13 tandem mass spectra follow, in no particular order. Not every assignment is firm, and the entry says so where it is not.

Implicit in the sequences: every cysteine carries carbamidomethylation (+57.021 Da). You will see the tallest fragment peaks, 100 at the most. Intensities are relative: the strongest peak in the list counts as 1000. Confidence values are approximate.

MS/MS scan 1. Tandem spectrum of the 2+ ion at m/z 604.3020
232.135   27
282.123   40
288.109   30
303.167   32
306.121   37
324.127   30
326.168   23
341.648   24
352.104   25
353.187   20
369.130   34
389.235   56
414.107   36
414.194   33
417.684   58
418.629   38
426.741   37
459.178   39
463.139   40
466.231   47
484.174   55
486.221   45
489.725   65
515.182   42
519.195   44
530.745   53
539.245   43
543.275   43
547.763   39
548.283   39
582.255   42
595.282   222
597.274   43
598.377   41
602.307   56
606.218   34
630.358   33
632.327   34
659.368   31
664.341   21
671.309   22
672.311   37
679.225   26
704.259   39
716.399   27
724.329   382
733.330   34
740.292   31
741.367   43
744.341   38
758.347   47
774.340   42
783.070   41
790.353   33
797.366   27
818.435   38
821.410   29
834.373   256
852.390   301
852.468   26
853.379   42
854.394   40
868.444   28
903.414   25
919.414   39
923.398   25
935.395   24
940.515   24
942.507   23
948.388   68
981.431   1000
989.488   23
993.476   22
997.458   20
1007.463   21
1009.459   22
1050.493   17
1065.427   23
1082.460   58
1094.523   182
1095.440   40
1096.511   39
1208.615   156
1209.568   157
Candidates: no confident match
Neutral mass: 1206.589 Da

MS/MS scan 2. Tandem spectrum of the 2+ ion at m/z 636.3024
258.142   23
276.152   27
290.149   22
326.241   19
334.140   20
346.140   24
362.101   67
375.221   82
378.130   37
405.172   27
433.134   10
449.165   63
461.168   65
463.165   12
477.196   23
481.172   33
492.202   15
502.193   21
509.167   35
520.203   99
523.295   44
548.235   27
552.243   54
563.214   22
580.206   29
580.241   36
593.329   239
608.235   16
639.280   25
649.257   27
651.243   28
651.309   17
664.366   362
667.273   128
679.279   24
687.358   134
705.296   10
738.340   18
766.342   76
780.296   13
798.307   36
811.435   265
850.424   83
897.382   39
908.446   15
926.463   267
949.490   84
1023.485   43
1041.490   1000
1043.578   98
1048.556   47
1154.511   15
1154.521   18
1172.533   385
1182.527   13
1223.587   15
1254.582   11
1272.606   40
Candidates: not identified
Neutral mass: 1270.590 Da

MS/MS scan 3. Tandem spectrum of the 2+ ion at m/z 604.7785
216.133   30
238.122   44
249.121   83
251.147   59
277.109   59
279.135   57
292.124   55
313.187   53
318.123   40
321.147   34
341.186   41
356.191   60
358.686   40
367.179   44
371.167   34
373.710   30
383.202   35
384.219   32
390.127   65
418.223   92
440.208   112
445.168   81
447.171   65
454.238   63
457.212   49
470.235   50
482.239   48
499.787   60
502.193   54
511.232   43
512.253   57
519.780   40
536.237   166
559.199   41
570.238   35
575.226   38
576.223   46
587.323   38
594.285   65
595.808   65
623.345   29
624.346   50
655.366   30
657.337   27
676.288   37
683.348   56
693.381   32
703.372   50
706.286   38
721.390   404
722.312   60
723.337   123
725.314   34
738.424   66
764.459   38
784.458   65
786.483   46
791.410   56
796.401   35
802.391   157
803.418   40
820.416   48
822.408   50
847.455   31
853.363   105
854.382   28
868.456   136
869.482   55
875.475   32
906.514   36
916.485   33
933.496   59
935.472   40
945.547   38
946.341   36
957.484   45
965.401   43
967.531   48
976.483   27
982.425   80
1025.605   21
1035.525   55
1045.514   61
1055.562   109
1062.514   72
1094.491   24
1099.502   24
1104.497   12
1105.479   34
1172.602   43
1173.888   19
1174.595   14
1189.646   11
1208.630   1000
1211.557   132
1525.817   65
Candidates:
1) NLQMWEEMK: speculative
Neutral mass: 1207.542 Da
Annotated peaks: 356.191 (b3), 536.237 (y4), 722.312 (y5), 853.363 (y6), 1094.491 (y8)

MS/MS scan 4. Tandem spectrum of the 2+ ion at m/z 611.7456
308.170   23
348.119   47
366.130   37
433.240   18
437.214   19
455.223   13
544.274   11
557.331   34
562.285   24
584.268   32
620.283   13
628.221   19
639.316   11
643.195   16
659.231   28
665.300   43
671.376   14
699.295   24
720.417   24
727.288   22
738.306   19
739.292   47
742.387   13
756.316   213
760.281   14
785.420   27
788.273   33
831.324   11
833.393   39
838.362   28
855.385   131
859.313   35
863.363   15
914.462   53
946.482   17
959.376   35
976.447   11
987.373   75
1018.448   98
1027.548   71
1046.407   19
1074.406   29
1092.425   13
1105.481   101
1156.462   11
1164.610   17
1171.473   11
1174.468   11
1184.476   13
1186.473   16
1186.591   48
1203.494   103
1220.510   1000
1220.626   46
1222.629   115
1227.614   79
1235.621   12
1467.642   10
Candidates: no reliable match
Neutral mass: 1221.477 Da

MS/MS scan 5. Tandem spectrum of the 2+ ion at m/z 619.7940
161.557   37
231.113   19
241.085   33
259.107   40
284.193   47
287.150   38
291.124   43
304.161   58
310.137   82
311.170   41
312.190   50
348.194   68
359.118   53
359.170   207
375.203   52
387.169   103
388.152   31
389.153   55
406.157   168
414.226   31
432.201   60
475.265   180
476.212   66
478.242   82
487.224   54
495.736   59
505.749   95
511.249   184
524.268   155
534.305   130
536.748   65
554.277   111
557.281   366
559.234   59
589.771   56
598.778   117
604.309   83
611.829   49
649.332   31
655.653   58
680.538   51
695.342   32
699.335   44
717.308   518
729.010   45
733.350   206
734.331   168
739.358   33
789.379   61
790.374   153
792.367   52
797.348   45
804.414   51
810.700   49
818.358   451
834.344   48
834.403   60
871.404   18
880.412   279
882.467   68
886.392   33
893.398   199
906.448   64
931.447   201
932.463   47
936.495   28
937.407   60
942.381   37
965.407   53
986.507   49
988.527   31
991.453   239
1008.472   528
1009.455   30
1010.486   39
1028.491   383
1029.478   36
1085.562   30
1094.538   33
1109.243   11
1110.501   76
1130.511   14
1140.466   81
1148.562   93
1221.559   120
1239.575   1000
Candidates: unassigned
Neutral mass: 1237.573 Da

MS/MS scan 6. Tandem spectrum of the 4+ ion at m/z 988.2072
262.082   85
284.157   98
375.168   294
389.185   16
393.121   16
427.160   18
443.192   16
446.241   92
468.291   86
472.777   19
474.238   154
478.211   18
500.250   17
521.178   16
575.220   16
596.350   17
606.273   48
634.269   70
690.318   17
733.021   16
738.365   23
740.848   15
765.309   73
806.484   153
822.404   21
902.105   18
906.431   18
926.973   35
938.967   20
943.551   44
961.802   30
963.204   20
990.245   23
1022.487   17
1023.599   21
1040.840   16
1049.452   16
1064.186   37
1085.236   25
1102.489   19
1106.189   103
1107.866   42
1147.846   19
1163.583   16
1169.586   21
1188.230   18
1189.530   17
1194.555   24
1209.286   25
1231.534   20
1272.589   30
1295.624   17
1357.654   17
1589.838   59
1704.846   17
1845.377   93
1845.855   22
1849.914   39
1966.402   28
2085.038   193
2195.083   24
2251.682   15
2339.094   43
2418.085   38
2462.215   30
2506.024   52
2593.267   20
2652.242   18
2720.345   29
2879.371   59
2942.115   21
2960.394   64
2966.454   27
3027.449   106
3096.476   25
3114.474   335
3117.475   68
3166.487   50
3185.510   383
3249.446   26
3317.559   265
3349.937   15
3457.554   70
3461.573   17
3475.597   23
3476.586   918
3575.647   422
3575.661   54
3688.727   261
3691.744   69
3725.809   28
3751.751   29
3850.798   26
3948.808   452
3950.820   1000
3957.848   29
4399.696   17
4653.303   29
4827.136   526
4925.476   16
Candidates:
1) TCLVCMASFCQEHLQPHFDSPAFQDHPLQPPVR: good
Mass error: +1.0 ppm
Matched intensity: 48%
Bonds covered: 15 of 32
Species: Homo sapiens
Neutral mass: 3948.800 Da
Order taken from the database: T1-C2, F9-C10, Q11-H13, P16-D25, P27-L28, P30-R33
Annotated peaks: 262.082 (b2), 375.168 (b3), 446.241 (a4), 468.291 (y4), 474.238 (b4), 596.350 (y5), 606.273 (a5), 634.269 (b5), 738.365 (y19^3), 765.309 (b6), 806.484 (y7), 943.551 (y8), 1106.189 (y28^3), 1163.583 (y20^2), 1169.586 (y10-NH3), 2085.038 (y18), 2195.083 (y19-H2O), 2720.345 (y23), 3027.449 (y25), 3096.476 (y26-H2O), 3114.474 (y26), 3185.510 (y27), 3476.586 (y29), 3575.647 (y30), 3688.727 (y31)

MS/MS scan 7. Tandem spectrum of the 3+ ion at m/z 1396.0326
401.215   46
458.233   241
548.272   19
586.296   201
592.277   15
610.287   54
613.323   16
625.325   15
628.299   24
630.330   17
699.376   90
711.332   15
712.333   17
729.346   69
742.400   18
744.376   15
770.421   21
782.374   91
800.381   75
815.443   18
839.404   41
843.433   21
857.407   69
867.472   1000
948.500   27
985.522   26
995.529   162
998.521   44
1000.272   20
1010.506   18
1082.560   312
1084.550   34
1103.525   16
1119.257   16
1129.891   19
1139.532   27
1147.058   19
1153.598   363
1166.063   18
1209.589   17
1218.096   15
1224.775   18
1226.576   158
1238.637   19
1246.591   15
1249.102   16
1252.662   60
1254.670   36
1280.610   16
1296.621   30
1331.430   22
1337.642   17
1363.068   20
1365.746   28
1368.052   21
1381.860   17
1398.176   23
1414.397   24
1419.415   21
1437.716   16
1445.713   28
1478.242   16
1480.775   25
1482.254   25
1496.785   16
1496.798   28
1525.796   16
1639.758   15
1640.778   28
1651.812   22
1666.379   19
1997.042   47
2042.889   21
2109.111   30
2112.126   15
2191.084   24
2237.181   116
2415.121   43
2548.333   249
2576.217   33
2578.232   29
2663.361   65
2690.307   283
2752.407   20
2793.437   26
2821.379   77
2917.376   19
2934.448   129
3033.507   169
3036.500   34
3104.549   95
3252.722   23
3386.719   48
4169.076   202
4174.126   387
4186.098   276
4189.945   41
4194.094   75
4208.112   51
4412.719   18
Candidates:
1) YTLSYTAGPQGSPLSDPDVQITGNNIMLVASQPALQGPER: firm
Mass error: +1.7 ppm
Matched intensity: 71%
Bonds covered: 23 of 39
Species: Homo sapiens
Neutral mass: 4185.076 Da
Order taken from the database: Y1-Y5, P9-G11, P13-S15, P17-V19, T22-I26, P38-R40
Annotated peaks: 401.215 (y3), 458.233 (y4), 586.296 (y5), 610.287 (b5-H2O), 628.299 (b5), 699.376 (y6), 711.332 (b6-H2O), 729.346 (b6), 770.421 (y7), 782.374 (b7-H2O), 800.381 (b7), 839.404 (b8-H2O), 857.407 (b8), 867.472 (y8), 995.529 (y9), 998.521 (y19^2), 1082.560 (y10), 1139.532 (b11), 1153.598 (y11), 1226.576 (b12), 1252.662 (y12), 1365.746 (y13), 1480.775 (y28^2), 1496.785 (y14), 2109.111 (y20), 2191.084 (b21), 2237.181 (y21), 2548.333 (y24), 2663.361 (y25), 2690.307 (b26), 2821.379 (b27), 2917.376 (b28-NH3), 2934.448 (b28), 3033.507 (b29), 3104.549 (b30), 3386.719 (y33), 4186.098 (prec)

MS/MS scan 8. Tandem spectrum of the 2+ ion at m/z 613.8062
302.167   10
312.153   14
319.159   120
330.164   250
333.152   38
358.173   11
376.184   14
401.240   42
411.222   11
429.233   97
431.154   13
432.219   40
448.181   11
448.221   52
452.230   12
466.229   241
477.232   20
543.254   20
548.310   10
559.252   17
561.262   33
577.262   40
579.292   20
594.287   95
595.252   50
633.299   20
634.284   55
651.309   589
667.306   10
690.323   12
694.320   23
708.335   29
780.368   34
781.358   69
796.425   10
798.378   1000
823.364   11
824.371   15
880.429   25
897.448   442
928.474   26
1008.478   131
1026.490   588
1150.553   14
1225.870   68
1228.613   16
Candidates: unassigned
Neutral mass: 1225.598 Da

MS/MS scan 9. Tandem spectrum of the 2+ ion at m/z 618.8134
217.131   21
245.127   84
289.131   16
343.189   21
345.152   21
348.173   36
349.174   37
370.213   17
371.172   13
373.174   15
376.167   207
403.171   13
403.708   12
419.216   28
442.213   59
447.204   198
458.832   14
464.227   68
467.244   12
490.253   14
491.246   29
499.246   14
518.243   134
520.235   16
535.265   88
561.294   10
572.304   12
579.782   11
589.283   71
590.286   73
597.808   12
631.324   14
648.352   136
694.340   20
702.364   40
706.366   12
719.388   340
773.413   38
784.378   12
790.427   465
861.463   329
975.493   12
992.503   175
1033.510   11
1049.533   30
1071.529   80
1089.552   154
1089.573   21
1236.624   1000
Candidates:
1) (ac)-M(ox)TRALCSALR: speculative
Neutral mass: 1235.612 Da
Annotated peaks: 447.204 (b3), 518.243 (b4), 589.283 (y5-NH3), 631.324 (b5), 702.364 (y6-NH3), 719.388 (y6), 790.427 (y7), 1236.624 (prec)

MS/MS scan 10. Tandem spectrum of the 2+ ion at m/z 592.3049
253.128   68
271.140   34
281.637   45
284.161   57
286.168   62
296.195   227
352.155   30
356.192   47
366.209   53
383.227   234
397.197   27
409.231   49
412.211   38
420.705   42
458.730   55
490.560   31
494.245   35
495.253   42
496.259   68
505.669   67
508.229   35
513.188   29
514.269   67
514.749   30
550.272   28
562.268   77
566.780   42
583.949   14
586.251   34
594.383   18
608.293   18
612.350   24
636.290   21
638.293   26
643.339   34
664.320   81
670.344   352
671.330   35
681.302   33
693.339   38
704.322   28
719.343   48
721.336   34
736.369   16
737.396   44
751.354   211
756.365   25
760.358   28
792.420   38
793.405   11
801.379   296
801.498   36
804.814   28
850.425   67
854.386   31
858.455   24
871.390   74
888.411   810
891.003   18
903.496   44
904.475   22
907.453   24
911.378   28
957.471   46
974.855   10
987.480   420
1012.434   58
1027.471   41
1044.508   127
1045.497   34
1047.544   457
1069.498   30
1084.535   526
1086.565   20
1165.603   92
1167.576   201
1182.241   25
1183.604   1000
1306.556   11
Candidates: unknown
Neutral mass: 1182.595 Da

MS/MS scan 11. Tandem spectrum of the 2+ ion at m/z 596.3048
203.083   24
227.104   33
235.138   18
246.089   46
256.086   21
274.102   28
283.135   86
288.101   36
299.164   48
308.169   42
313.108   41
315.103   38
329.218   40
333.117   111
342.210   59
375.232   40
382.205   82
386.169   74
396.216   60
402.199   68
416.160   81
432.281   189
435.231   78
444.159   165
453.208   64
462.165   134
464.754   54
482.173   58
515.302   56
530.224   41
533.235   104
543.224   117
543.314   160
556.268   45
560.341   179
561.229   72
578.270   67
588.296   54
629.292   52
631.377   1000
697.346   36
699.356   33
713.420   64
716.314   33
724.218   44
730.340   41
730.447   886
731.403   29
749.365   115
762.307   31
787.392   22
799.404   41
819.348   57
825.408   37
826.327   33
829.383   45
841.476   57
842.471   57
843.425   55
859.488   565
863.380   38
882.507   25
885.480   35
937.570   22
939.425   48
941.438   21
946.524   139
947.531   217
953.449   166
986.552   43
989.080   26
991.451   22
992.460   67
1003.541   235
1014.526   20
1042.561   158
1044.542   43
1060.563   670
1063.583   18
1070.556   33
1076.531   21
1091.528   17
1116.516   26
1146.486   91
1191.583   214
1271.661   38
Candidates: none found
Neutral mass: 1190.595 Da

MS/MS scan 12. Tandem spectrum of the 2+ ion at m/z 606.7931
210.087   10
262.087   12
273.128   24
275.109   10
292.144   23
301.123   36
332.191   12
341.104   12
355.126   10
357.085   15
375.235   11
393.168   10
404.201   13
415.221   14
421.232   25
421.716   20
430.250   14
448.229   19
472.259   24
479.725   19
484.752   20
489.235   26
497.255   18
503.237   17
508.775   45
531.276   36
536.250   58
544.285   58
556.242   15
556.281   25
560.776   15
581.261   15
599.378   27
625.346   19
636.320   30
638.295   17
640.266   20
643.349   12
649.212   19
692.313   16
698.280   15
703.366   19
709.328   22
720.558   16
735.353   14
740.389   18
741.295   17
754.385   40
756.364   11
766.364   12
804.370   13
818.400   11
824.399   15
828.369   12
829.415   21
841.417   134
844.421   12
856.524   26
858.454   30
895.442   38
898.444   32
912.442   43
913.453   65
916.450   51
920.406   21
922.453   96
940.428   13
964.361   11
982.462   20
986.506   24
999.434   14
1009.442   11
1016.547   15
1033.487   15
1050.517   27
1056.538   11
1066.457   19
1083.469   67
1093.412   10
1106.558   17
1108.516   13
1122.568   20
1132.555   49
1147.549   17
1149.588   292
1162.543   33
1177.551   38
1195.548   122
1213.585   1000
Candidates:
1) NWASGHDLQGK: fair
Neutral mass: 1211.572 Da
Annotated peaks: 273.128 (a2), 301.123 (b2), 332.191 (y3), 754.385 (y7), 824.399 (y8-NH3), 841.417 (y8), 895.442 (y9-NH3), 912.442 (y9), 1009.442 (b9), 1066.457 (b10)

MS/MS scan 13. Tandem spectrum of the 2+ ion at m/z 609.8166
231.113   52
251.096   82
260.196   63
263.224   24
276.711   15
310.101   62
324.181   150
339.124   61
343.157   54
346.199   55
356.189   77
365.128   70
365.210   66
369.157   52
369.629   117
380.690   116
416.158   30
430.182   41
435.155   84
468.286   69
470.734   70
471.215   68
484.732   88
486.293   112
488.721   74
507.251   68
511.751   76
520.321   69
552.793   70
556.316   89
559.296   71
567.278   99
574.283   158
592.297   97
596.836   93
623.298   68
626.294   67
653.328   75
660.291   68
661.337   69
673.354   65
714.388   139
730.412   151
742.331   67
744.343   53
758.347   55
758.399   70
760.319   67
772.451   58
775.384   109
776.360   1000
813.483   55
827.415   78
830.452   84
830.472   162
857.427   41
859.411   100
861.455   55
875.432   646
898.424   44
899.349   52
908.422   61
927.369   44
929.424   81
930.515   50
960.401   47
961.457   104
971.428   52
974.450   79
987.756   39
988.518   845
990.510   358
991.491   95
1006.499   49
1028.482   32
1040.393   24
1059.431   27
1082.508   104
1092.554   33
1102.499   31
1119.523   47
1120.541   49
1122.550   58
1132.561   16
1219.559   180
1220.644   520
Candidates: unassigned
Neutral mass: 1217.619 Da

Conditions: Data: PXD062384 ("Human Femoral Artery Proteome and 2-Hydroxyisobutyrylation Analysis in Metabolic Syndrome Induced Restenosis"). This sample is of Homo sapiens origin. Tissue ground in liquid nitrogen, lysed in Triton X-100 buffer with protease inhibitors, acetone precipitated, trypsin digested, reduced and alkylated, desalted on Strata X SPE; Khib peptide enrichment for the modification analysis; timsTOF Pro LC-MS/MS. The digest was prepared with trypsin. Instrument | timsTOF Pro. Peaks come from MaxQuant's processed lists, in which most multiply charged fragments are given as 1+.